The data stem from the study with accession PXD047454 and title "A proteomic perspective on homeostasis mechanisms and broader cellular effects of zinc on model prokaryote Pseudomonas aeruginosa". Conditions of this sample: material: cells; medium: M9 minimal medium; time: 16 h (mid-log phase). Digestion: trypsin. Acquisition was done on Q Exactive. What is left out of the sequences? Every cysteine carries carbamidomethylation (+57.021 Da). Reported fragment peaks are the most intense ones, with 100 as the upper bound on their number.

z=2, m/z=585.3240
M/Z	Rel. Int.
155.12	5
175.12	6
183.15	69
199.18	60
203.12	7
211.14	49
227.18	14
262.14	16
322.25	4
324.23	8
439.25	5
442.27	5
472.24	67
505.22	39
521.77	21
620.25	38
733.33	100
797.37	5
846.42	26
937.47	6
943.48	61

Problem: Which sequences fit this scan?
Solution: LLPLLDGGEDK
Match probability: 0.99

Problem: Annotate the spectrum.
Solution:
y7: 733.33
internal-LP-CO: 183.15
y9²⁺: 472.24
y9: 943.48
a2: 199.18
internal-LP: 211.14
y5: 505.22
y6: 620.25
y8: 846.42
y2: 262.14
b2: 227.18
b3: 324.23
internal-PLLD: 439.25